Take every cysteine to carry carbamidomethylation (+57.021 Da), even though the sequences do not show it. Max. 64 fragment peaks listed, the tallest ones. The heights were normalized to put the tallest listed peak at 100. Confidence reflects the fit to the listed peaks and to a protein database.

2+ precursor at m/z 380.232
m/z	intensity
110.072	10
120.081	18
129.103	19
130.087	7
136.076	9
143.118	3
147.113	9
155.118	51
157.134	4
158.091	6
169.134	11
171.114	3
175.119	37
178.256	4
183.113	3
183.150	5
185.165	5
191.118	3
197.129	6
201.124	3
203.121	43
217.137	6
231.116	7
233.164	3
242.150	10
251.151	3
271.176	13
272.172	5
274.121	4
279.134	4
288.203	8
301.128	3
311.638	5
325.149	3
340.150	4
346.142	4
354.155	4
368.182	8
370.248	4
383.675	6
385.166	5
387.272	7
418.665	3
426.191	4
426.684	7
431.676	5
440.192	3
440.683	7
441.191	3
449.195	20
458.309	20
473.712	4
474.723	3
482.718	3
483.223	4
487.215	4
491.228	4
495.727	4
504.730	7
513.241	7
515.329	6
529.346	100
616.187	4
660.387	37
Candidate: VMAAVLR, 50%; else VMAAVIR, 50%
I/L variants: identical fragment masses.
Measured neutral mass: 758.449 Da
Fragment matches for the leading candidate: 175.119 is y1; 288.203 is y2; 387.272 is y3; 458.309 is y4; 529.346 is y5; 660.387 is y6; 231.116 is b2; 158.091 is y1-NH3; 271.176 is y2-NH3; 370.248 is y3-NH3; 203.121 is a2; 143.118 is internal AV-CO; 171.114 is internal AV; 242.150 is internal AAV; 274.121 is internal MAA

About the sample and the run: This one is from Moorella thermoacetica ATCC 39073. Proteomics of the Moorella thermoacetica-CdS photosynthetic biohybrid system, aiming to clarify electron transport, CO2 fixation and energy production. The sample: strain: ATCC 39073. Peptides were produced with trypsin as the protease. Fragmentation by HCD; spectra measured on Orbitrap Fusion Lumos.